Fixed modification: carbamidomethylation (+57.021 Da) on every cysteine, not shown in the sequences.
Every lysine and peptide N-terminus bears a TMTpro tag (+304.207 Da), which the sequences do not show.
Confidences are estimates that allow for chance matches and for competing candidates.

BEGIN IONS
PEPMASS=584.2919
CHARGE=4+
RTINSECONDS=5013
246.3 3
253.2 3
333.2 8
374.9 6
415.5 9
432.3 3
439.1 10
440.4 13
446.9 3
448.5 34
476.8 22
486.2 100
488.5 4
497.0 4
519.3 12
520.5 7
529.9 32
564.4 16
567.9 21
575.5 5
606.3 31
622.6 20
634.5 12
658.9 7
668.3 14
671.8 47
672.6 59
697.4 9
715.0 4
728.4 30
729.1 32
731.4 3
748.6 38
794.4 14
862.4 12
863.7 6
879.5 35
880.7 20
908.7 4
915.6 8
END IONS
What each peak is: 246.3 [y2] | 333.2 [y3] | 519.3 [y4] | 634.5 [y5] | 748.6 [y6] | 374.9 [y6^2] | 879.5 [y7] | 440.4 [y7^2] | 497.0 [y8^2] | 446.9 [b5^2] | 622.6 [b8^2] | 415.5 [b8^3] | 671.8 [b9^2] | 448.5 [b9^3] | 728.4 [b10^2] | 486.2 [b10^3] | 794.4 [b11^2] | 529.9 [b11^3] | 567.9 [b12^3] | 908.7 [b13^2] | 606.3 [b13^3] | 668.3 [b14^3] | 697.4 [b15^3] | 731.4 [y6-NH3] | 862.4 [y7-NH3]
What it could be:
1. AHEHIFGM[Oxidation]VLMNDWSAR (secure, 99%)
Chemical formula: C97[13C]7H157N27[15N]2O28S2
Calculated mass: 2333.1370 Da
Explained intensity: 71%
Protein match: Fumarylacetoacetase (Fah, P35505)
Residues: 221-237
Species: Mus musculus
Precursor neutral mass: 2333.138 Da

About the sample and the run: The origin of the sample is Mus musculus. Sample details: material: liver; mixed channels: liver from 8 mouse strains (129S1/SvImJ, A/J, C57BL/6J, CAST/EiJ, NOD/ShiLtJ, NZO/HlLtJ, PWK/PhJ, WSB/EiJ). Proteins were digested with trypsin. Acquisition details: instrument Orbitrap Eclipse, fragmentation CID. The fragment scans are low resolution (about ±0.5 m/z).